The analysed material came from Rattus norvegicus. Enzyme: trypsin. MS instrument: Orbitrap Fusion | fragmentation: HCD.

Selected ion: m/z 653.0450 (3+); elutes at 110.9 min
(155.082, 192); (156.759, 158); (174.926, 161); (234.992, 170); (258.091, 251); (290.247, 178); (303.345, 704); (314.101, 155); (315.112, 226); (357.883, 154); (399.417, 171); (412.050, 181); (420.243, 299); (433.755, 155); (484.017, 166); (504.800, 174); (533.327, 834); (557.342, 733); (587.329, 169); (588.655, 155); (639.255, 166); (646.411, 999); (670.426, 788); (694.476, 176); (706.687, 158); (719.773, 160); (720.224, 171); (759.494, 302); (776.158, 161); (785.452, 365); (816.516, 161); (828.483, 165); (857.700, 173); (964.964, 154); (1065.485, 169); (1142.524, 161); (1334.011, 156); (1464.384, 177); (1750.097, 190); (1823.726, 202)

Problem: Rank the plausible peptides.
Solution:
- (tmtpro)-DLLLGPC(cam)VDLPLTAR (confident)

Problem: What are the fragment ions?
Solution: y5 (557.34); y6 (670.43); y7 (785.45); b1 (420.24); b2 (533.33); b3 (646.41); b4 (759.49); b5 (816.52); y8-H2O^2 (433.76); int(GP) (155.08); int(PC(cam)) (258.09); int(GPC(cam)) (315.11)